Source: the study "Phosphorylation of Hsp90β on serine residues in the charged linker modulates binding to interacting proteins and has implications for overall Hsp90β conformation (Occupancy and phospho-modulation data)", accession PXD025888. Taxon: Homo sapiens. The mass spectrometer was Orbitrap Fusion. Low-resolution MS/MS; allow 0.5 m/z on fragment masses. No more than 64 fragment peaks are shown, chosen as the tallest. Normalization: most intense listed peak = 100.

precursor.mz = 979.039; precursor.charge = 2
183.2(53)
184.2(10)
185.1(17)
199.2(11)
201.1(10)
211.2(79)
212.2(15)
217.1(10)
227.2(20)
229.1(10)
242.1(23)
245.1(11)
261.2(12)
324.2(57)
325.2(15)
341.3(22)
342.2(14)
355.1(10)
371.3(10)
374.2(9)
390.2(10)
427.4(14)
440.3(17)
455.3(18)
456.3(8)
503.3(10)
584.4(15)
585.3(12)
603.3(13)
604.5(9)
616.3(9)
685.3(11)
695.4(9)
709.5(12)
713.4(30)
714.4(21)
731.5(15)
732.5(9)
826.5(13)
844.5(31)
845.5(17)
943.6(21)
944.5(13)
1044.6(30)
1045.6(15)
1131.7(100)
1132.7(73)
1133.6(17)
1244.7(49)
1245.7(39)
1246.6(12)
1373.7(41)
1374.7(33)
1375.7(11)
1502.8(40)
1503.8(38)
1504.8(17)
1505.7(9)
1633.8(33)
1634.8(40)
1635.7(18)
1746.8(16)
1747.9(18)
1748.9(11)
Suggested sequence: PLLMEEISTVLQYVVGR[+10.0083] (very high)
Theoretical neutral mass: 1956.0630 Da
Explained intensity: 75%
Bond coverage: 15 of 16
From protein: Nuclear pore complex protein Nup205 (NUP205, Q92621)
Protein positions: 1253-1269
Residues whose order the peaks leave open: P1-L2
Fragment annotation:
y1 185.1
y2 242.1
y3 341.3
y4 440.3
y5 603.3
y6 731.5
y7 844.5
y8 943.6
y9 1044.6
y10 1131.7
y11 1244.7
y12 1373.7
y13 1502.8
y14 1633.8
y15 1746.8
b2 211.2
b3 324.2
b4 455.3
b5 584.4
b6 713.4
b7 826.5
b6-H2O 695.4
a2 183.2
a4 427.4
a6 685.3
y6 13C 732.5
y7 13C 845.5
y8 13C 944.5
y9 13C 1045.6
y10 13C 1132.7
y11 13C 1245.7
y12 13C 1374.7
y13 13C 1503.8
y14 13C 1634.8
y15 13C 1747.9